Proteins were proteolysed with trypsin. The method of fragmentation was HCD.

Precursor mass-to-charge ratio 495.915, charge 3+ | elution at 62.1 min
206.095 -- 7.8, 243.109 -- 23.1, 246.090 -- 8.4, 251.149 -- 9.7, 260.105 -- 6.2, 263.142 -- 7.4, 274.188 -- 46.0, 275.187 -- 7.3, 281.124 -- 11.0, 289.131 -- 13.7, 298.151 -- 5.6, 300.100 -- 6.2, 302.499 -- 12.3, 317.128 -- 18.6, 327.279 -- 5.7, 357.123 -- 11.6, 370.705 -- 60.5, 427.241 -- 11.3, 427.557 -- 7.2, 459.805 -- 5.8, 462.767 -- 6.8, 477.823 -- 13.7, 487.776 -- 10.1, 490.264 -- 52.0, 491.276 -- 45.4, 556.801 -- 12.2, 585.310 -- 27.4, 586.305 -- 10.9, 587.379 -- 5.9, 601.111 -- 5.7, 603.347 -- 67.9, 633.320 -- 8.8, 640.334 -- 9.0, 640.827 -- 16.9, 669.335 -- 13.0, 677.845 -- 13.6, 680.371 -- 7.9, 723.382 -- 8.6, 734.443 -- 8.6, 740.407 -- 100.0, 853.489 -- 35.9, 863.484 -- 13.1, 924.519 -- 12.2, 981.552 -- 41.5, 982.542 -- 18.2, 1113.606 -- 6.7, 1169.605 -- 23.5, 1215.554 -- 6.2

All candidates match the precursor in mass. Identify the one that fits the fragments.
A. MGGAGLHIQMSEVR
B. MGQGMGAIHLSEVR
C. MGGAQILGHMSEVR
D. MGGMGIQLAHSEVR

B, MGQGMGAIHLSEVR.

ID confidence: 99%
Peaks accounted for:
m/z 740.407: y(6)
m/z 603.347: y(5)
m/z 370.705: y(6)^2+
m/z 490.264: y(4)
m/z 274.188: y(2)
m/z 491.276: y(9)^2+
m/z 981.552: y(9)
m/z 853.489: y(7)
m/z 585.310: y(11)^2+
m/z 1169.605: y(11)
m/z 243.109: GQG internal
m/z 317.128: b(3)
m/z 640.827: y(12)-NH3^2+
m/z 289.131: a(3)
m/z 677.845: y(13)^2+
m/z 669.335: y(13)-NH3^2+
m/z 924.519: y(8)
m/z 556.801: y(10)^2+
m/z 357.123: b(4)-NH3
m/z 427.241: y(7)^2+
m/z 251.149: IH internal
m/z 640.334: y(12)-H2O^2+
m/z 723.382: y(6)-NH3
m/z 246.090: GMG internal
m/z 462.767: y(8)^2+
m/z 300.100: b(3)-NH3
m/z 260.105: MGA internal